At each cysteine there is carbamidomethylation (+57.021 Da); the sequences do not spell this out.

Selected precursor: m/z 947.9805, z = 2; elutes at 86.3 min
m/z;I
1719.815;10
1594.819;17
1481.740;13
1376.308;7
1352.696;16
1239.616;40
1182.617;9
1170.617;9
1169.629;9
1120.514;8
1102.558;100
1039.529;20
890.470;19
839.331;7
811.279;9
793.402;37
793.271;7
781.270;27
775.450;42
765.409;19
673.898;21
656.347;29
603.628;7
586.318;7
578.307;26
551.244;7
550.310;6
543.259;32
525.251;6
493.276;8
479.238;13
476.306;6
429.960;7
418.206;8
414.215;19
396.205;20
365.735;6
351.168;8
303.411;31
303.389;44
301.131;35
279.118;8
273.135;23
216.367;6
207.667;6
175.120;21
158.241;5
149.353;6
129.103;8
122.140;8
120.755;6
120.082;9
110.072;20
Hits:
#1 HYIELHPDDFPVKER - 0.99
Modified residues: none; Formula: C87H127N23O25; Monoisotopic mass: 1893.9373 Da; Intensity explained: 59%; Cleavages seen: 8 of 14; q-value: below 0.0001; Taxon: Drosophila melanogaster; Residues whose order the peaks leave open: H1-Y2, P7-D8, F10-E14
Annotation: 110.072 Imm-H; 120.082 Imm-F; 175.120 y(1); 273.135 a(2); 301.131 b(2); 396.205 b(3)-18; 414.215 b(3); 493.276 internal IELH; 525.251 b(4)-18; 543.259 b(4); 656.347 b(5); 765.409 a(6); 775.450 y(6); 793.402 b(6); 890.470 y(7); 1102.558 y(9); 1120.514 b(9); 1239.616 y(10); 1352.696 y(11); 1481.740 y(12); 1594.819 y(13)

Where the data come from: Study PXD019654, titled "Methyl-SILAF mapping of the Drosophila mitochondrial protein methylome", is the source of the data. The sample under study is from Drosophila melanogaster. The proteins had been digested by trypsin. The experiment used HCD for fragmentation.